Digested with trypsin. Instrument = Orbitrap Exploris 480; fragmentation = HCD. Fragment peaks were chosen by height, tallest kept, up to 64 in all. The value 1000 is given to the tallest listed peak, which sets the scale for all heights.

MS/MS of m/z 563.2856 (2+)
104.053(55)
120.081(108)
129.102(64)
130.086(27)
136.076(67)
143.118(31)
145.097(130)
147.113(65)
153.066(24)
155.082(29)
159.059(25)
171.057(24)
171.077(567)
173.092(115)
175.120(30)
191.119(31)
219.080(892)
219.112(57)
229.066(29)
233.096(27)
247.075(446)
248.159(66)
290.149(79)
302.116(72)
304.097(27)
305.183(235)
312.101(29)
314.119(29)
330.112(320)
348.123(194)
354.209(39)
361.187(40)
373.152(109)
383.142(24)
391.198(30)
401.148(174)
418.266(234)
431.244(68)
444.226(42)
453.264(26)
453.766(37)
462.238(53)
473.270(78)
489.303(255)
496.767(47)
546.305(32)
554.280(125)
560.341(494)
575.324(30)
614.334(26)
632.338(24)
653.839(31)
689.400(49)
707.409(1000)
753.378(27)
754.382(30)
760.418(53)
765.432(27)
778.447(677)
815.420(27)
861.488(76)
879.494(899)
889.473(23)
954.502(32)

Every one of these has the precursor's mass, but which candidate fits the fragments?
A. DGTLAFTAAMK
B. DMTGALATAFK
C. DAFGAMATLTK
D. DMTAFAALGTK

Pick D, DMTAFAALGTK. Matched b and y ion counts: 1 for A, 5 for B, 2 for C and 12 for D.

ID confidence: 0.99
Fragment assignments: [(104.05, "M immonium"), (120.08, "F immonium"), (129.10, "y1-H2O+"), (130.09, "y1-NH3+"), (145.10, "internal TA-CO"), (147.11, "y1+"), (155.08, "internal TA-H2O"), (173.09, "internal TA"), (191.12, "internal AF-CO"), (219.08, "a2+"), (219.11, "internal AF"), (229.07, "b2-H2O+"), (233.10, "internal MT"), (247.08, "b2+"), (248.16, "y2+"), (290.15, "internal AFA"), (305.18, "y3+"), (330.11, "b3-H2O+"), (348.12, "b3+"), (354.21, "y7++"), (361.19, "internal AFAA"), (391.20, "internal TAFA"), (401.15, "b4-H2O+"), (418.27, "y4+"), (431.24, "y9-H2O++"), (489.30, "y5+"), (496.77, "y10-H2O++"), (554.28, "precursor-H2O++"), (560.34, "y6+"), (689.40, "y7-H2O+"), (707.41, "y7+"), (778.45, "y8+"), (861.49, "y9-H2O+"), (879.49, "y9+")]